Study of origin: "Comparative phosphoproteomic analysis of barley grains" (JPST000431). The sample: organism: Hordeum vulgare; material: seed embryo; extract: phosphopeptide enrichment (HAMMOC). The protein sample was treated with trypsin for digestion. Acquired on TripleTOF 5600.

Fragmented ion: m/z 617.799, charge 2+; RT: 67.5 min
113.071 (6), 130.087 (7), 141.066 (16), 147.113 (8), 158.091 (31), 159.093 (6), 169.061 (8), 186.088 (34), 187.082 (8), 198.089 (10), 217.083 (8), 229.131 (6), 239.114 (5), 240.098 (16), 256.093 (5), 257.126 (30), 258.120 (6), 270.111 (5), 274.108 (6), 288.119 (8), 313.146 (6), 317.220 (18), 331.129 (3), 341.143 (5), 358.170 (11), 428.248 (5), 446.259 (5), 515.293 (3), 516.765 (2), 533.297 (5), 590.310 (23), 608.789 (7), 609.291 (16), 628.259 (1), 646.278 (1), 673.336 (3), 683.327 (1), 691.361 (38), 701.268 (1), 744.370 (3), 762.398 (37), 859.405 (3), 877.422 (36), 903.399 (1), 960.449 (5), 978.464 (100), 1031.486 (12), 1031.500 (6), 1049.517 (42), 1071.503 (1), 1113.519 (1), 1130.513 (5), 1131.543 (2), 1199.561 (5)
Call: NAATDATGSEGLK - 99%
Mods: none | Matched intensity: 82%
Peak assignments:
113.071 6 ?
130.087 7 y1-NH3
141.066 16 ?
147.113 8 y1
158.091 31 a2
159.093 6 a2 isotope
169.061 8 b2-NH3
186.088 34 b2
187.082 8 ?
198.089 10 ?
217.083 8 int(TD)
229.131 6 a3
239.114 5 b3-H2O
240.098 16 b3-NH3
256.093 5 ?
257.126 30 b3
258.120 6 ?
270.111 5 ?
274.108 6 ?
288.119 8 int(ATD)
313.146 6 ?
317.220 18 y3
331.129 3 ?
341.143 5 b4-NH3
358.170 11 b4
428.248 5 y4-H2O
446.259 5 y4
515.293 3 ?
516.765 2 ?
533.297 5 y5
590.310 23 y6
608.789 7 parent-H2O++
609.291 16 parent-NH3++
628.259 1 b7-NH3
646.278 1 ?
673.336 3 ?
683.327 1 ?
691.361 38 y7
701.268 1 ?
744.370 3 ?
762.398 37 y8
859.405 3 y9-H2O
877.422 36 y9
903.399 1 ?
960.449 5 y10-H2O
978.464 100 y10
1031.486 12 ?
1031.500 6 y11-H2O
1049.517 42 y11
1071.503 1 ?
1113.519 1 ?
1130.513 5 ?
1131.543 2 ?
1199.561 5 ?